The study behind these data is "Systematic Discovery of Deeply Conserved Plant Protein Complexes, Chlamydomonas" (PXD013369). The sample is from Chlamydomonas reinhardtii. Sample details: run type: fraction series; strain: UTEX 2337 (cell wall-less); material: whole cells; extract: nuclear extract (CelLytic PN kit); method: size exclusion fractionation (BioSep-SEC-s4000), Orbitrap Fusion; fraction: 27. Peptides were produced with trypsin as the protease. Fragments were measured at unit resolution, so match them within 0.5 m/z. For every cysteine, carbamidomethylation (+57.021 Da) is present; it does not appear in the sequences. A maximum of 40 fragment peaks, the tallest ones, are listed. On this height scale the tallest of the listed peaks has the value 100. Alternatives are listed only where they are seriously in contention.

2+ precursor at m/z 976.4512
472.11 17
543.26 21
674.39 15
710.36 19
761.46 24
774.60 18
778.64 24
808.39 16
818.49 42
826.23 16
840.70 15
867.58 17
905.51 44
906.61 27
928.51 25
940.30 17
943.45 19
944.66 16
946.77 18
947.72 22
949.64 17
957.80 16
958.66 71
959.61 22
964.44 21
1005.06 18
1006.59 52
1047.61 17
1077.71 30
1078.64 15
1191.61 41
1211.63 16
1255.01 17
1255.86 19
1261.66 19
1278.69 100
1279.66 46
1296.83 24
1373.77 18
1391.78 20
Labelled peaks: 543.26 = b5-H2O+, 674.39 = b6+, 761.46 = b7+ or y7+, 818.49 = y8+, 905.51 = y9+, 906.61 = y9+ isotope, 928.51 = b9-H2O+, 1006.59 = y10+, 1047.61 = b10+, 1077.71 = y11+, 1078.64 = y11+ isotope, 1191.61 = y12+, 1261.66 = y13-NH3+, 1278.69 = y13+, 1279.66 = y13+ isotope, 1373.77 = y14-H2O+, 1391.78 = y14+
Top hit: EAAW[+31.9898]AISNATSGGSNDQIK
Estimated confidence: very likely
Elemental formula: C80H126N24O33 | Share of listed intensity explained: 54% | Bonds covered: 7 of 18 | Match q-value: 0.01 | From protein: Importin subunit alpha (CHLRE_04g215850v5, A8J9Q1) | Order not shown by the fragments: E1-A5, G12-K19